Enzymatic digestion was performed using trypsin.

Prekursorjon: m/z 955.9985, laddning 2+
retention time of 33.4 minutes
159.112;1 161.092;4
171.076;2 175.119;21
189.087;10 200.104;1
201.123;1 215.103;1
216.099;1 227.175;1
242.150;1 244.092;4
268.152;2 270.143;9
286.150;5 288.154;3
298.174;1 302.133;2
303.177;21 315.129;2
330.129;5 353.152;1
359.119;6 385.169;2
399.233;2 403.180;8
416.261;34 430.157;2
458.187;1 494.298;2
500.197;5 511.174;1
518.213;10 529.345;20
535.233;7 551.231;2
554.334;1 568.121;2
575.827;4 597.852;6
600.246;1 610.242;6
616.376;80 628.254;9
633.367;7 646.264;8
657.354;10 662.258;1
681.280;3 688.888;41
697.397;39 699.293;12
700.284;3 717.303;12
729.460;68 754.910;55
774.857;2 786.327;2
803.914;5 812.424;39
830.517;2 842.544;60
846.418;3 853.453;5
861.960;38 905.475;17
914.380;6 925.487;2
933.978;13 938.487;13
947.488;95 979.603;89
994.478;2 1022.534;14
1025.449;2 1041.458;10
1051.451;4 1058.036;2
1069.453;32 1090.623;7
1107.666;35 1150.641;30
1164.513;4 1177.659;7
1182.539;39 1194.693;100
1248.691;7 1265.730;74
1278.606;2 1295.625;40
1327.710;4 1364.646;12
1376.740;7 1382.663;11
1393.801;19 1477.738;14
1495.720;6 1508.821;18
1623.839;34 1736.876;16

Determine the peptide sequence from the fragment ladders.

The precursor's neutral mass is 1909.982 Da, given m/z 955.9985 and charge 2+.

We read the y series from the C-terminus, starting from water plus a proton (19.018):
y1 175.119: +156.101 = R
y2 303.177: +128.058 = Q
y3 416.261: +113.084 = L/I
y4 529.345: +113.084 = L/I
y5 616.376: +87.031 = S
y6 729.460: +113.084 = L/I
y7 842.544: +113.084 = L/I
y8 979.603: +137.059 = H
y9 1107.666: +128.063 = Q
y10 1194.693: +87.027 = S
y11 1265.730: +71.037 = A
y12 1393.801: +128.071 = Q
y13 1508.821: +115.020 = D
y14 1623.839: +115.018 = D
MH+ minus the last y ion: 287.15 = a gap, perhaps M + R

b ions in order from the N-terminus, measured from a proton (1.007):
b2 189.087: +188.080 = a gap, perhaps G + M, or S + T
b3 288.154: +99.067 = V
b4 403.180: +115.026 = D
b5 518.213: +115.033 = D
b6 646.264: +128.051 = Q
b7 717.303: +71.039 = A
b(n) 1069.453: +352.150 = a gap, left open
b(n) 1182.539: +113.086 = L/I
b(n) 1295.625: +113.086 = L/I
b(n) 1382.663: +87.038 = S
b(n) 1736.876: +354.213 = a gap, left open
Last b -> MH+ - H2O (whole peptide): 156.10 = R

Together the steps give <gap 188.080>VDDQASQHLLSLLQR, with each open stretch written as its mass. L = Leu or Ile.

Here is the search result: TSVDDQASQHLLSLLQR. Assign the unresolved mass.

188.080 = TS (calculated 188.080)
Peptide mass: 1909.986 Da (calculated).

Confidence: confident, 99%
Marked peaks: 175.119 = y1, 303.177 = y2, 416.261 = y3, 529.345 = y4, 616.376 = y5, 729.460 = y6, 842.544 = y7, 979.603 = y8, 1107.666 = y9, 554.334 = y9^2+, 1194.693 = y10, 597.852 = y10^2+, 1265.730 = y11, 633.367 = y11^2+, 1393.801 = y12, 697.397 = y12^2+, 1508.821 = y13, 754.910 = y13^2+, 1623.839 = y14, 812.424 = y14^2+, 861.960 = y15^2+, 905.475 = y16^2+, 189.087 = b2, 288.154 = b3, 403.180 = b4, 518.213 = b5, 646.264 = b6, 717.303 = b7, 1069.453 = b10, 535.233 = b10^2+, 1182.539 = b11, 1295.625 = b12, 1382.663 = b13, 1736.876 = b16, 286.150 = y2-17, 399.233 = y3-17, 1177.659 = y10-17, 688.888 = y12-17^2+, 803.914 = y14-17^2+, 853.453 = y15-17^2+, 171.076 = b2-18, 270.143 = b3-18, 385.169 = b4-18, 500.197 = b5-18, 628.254 = b6-18, 699.293 = b7-18, 700.284 = b7-17, 786.327 = b8-18, 914.380 = b9-18, 1051.451 = b10-18, 1278.606 = b12-17, 1364.646 = b13-18, 1477.738 = b14-18, 161.092 = a2, 1041.458 = a10, 947.488 = precursor-17^2+, 200.104 = internal QA, 201.123 = internal LS, 215.103 = internal VD, 216.099 = internal SQ, 227.175 = internal LL, 242.150 = internal LQ, 244.092 = internal DQ, 302.133 = internal SVD, 315.129 = internal DQA, 330.129 = internal VDD, 359.119 = internal DDQ, 430.157 = internal DDQA, 458.187 = internal VDDQ